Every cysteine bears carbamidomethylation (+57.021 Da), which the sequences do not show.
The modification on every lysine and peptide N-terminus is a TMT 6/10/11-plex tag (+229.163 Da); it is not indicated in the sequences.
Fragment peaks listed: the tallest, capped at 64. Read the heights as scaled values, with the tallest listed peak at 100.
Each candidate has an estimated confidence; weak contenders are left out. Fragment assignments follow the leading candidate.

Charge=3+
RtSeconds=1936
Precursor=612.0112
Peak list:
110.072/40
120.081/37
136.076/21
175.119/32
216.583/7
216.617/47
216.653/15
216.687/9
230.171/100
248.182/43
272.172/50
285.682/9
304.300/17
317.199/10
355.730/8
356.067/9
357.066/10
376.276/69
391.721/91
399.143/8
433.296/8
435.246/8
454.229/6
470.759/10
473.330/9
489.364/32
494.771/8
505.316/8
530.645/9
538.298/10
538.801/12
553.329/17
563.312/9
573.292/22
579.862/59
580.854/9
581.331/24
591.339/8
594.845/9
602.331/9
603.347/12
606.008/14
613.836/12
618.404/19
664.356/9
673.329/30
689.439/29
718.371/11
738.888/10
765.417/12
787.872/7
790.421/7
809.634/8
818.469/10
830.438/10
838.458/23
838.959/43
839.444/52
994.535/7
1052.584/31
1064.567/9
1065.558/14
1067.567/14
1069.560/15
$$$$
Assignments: 376.276 y1+ +K, 489.364 y2+ +I, 618.404 y3+ +E, 689.439 y4+ +A, 1052.584 y7+ +SFE, 317.199 b1+ +S, 285.682 b3++ +PR, 391.721 b5++ +PD, 573.292 b8++ +SFE, 673.329 b10++ +AE, 553.329 b3-NH3+, 765.417 b5-NH3+, 606.008 parent-H2O+++, 120.081 immonium F, 230.171 tag ion
Candidate sequences: {"SPRPDSFEAEIK": 0.99}
Molecular formula: C76[13C]8H134N18[15N]2O25
Calculated mass: 1833.0038 Da
Precursor mass error: +4.3 ppm
Intensity explained: 39%
Backbone bonds with an ion: 7 of 11
Measured neutral mass: 1833.012 Da

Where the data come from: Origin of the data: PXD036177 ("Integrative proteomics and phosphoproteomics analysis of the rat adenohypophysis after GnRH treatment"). The sample was sourced from Rattus norvegicus. Recorded for this sample: material: adenohypophysis; multiplexed conditions: negative control and GnRH (gonadorelin) treated. Proteolysis: trypsin. The measurements used Q Exactive HF as the mass spectrometer and HCD for fragmentation.